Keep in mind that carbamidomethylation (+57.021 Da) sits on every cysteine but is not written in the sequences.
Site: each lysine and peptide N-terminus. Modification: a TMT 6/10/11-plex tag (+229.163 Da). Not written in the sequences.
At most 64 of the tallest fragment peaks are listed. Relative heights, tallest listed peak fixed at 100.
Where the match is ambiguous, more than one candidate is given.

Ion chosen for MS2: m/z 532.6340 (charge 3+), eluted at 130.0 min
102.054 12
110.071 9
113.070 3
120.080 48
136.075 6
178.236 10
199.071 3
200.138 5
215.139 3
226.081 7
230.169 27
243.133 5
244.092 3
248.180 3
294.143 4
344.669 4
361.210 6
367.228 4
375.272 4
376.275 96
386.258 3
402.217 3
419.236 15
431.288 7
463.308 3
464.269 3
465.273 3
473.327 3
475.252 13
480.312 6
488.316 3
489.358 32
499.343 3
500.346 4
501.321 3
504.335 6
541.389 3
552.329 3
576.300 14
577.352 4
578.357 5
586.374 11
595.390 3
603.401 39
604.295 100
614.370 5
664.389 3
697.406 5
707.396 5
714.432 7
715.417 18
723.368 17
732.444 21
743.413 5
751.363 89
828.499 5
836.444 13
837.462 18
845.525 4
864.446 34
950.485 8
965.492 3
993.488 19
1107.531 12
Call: MNEFLENIK
How sure: 99%
Modified residues: only the fixed ones; Elemental formula: C66[13C]8H120N14[15N]2O20S; Mass error: +0.4 ppm; Intensity explained: 76%; Bonds covered: 8 of 8; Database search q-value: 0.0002; From protein: NIPSNAP domain-containing protein (NIPSNAP3B, A0ABI7WQD2); Location: 49-57; Observed mass: 1594.880 Da
Peaks accounted for: E immonium (102.05), F immonium (120.08), LE-CO internal (215.14), NE-H2O internal (226.08), tag ion (230.17), LE internal (243.13), NE internal (244.09), b1+ (361.21), y1+ (376.28), b2+ (475.25), y2+ (489.36), a3+ (576.30), y3-NH3+ (586.37), y3+ (603.40), b3+ (604.30), y4-H2O+ (714.43), y4-NH3+ (715.42), a4+ (723.37), y4+ (732.44), b4+ (751.36), y5-NH3+ (828.50), y5+ (845.53), b5+ (864.45), a6+ (965.49), b6+ (993.49), b7+ (1107.53)

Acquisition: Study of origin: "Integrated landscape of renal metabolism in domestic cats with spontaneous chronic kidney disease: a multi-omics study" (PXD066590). Sample origin: Felis catus. Experimental condition: material: kidney cortex. Proteins were subjected to digestion with trypsin. Instrument for these spectra: Orbitrap Fusion Lumos.